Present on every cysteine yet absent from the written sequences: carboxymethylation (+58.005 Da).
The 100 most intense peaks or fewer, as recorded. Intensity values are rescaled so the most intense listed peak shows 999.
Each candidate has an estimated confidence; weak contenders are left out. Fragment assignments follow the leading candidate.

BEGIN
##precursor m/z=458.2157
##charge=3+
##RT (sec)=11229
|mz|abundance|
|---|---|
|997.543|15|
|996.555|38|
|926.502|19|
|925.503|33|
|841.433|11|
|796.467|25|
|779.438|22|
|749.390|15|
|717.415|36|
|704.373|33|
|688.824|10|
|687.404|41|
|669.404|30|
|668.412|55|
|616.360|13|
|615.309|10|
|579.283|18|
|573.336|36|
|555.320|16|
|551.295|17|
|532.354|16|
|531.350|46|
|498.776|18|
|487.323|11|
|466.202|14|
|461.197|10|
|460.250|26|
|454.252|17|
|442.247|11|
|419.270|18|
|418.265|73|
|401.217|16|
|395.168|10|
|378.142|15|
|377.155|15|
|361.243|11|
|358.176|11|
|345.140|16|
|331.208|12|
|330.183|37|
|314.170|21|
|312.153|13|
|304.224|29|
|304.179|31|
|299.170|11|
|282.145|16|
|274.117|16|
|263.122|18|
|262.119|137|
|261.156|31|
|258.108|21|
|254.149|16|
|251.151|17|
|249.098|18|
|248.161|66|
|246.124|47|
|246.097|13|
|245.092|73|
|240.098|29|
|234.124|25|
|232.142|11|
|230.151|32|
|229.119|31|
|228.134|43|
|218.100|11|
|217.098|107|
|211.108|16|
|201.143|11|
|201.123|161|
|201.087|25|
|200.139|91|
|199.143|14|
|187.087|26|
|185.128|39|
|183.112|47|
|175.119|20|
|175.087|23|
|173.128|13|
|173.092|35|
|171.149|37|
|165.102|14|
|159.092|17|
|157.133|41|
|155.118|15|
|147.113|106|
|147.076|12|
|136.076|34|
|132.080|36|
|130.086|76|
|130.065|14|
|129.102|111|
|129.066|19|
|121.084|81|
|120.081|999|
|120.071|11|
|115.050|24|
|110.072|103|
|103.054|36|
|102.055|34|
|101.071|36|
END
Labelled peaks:
* 102.055 = Imm-E
* 110.072 = Imm-H
* 159.092 = Imm-W
* 175.119 = y1
* 232.142 = y2
* 246.124 = a2
* 274.117 = b2
* 331.208 = y3
* 460.250 = y4
* 555.320 = y5-H2O
* 573.336 = y5
* 704.373 = y6
* 841.433 = y7
Peptide: SWEEHMIEVGR
Conf.: very likely
Close rivals: -
Modified residues: none | Formula: C59H89N17O19S | Error: +0.8 ppm | Share of listed intensity explained: 9% | Bonds covered: 8 of 10 | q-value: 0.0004 | Protein's organism: Callithrix jacchus | Neutral mass: 1371.625 Da | Order not fixed by the main ion series: S1-W2

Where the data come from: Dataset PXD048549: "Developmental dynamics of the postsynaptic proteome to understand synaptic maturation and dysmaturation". The study's record names Callithrix jacchus and Mus musculus. enzyme=trypsin. Acquisition: HCD on Q Exactive HF-X.